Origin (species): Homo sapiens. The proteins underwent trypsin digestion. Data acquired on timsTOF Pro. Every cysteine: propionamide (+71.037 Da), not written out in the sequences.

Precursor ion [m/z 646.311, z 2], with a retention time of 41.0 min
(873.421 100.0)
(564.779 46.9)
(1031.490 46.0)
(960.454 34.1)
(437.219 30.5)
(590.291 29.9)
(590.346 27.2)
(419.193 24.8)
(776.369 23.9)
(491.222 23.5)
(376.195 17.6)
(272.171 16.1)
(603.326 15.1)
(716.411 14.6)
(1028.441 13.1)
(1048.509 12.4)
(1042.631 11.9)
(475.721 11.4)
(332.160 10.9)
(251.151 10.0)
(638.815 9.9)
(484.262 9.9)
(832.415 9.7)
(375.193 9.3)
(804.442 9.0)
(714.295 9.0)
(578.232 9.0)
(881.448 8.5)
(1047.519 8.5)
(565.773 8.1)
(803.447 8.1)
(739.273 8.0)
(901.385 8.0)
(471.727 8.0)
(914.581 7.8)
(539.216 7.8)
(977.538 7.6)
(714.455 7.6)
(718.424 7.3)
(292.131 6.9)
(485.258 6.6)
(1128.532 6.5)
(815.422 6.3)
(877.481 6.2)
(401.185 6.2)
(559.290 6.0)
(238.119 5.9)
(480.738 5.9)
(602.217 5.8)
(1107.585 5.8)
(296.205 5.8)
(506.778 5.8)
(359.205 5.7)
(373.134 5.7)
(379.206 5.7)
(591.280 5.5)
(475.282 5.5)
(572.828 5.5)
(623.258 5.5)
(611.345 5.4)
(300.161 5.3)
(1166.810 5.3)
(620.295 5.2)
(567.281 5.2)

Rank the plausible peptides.
YPASPWVDNSR
Probability correct: 0.99
Could also be: n/a

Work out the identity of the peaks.
332.16 b_3 | 376.20 y_3 | 401.19 b_4-H2O | 419.19 b_4 | 437.22 y_7^2 | 471.73 y_8-H2O^2 | 491.22 y_4 | 564.78 y_10^2 | 590.29 y_5 | 776.37 y_6 | 873.42 y_7 | 960.45 y_8 | 1031.49 y_9 | 1128.53 y_10